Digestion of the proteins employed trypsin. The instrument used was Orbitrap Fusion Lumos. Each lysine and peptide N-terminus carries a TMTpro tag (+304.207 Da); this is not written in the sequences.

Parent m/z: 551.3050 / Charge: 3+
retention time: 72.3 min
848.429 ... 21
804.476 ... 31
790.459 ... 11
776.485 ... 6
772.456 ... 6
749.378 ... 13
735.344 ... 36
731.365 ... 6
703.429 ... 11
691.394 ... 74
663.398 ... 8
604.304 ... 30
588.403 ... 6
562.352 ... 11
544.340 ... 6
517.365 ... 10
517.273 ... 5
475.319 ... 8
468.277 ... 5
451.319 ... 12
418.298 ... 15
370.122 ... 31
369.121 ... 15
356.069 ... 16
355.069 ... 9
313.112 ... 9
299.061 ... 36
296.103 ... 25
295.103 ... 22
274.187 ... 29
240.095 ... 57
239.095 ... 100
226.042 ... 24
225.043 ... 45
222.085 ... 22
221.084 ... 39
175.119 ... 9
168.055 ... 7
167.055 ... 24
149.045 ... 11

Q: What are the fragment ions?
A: b4 691.394, y6 735.344, b5 804.476, y5 604.304, y2 274.187, y7 848.429, b1 418.298, b3 562.352, y1 175.119, a4 663.398, b2 475.319, b3-H2O 544.340, a5 776.485, y4 517.273

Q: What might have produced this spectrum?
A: LGSEILMSQDVR (very strong, 99%)